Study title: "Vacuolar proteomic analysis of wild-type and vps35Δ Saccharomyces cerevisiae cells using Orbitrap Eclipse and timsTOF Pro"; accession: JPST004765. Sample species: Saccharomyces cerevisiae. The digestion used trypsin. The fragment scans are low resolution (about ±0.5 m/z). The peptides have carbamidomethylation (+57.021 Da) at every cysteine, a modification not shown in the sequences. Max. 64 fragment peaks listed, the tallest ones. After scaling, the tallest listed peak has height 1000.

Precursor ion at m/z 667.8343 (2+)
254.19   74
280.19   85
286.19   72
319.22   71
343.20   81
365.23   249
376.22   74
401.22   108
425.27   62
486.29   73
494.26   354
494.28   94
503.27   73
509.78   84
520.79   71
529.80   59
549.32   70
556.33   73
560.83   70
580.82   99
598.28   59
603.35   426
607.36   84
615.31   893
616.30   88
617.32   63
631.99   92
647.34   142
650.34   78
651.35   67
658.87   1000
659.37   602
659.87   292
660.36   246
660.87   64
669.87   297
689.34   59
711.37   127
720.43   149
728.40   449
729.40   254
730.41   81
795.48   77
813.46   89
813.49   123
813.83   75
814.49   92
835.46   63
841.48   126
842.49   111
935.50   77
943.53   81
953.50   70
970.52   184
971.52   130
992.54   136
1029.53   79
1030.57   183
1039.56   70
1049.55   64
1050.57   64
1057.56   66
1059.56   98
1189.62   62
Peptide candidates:
  ERDVDLIESMK (99%)
Modified residues: none | Molecular formula: C55H95N15O21S | Calculated mass: 1333.6548 Da | Precursor error: -0.5 ppm | Explained intensity: 54% | Bonds covered: 9 of 10 | Protein match: V-type proton ATPase subunit E (VMA4, P22203) | Location: 143-153 | Taxon: Saccharomyces cerevisiae | Measured neutral mass: 1333.654 Da | Order not shown by the fragments: M10-K11
What each peak is: {"365.23": "y3", "494.26": "y4", "607.36": "y5", "720.43": "y6", "835.46": "y7", "1049.55": "y9", "603.35": "y10^2+", "286.19": "b2", "401.22": "b3", "615.31": "b5", "728.40": "b6", "841.48": "b7", "970.52": "b8", "1057.56": "b9", "598.28": "b5-NH3", "711.37": "b6-NH3", "953.50": "b8-NH3", "1039.56": "b9-H2O", "813.49": "a7", "1029.53": "a9", "658.87": "precursor-H2O^2+", "616.30": "b5 M+1", "729.40": "b6 M+1", "971.52": "b8 M+1"}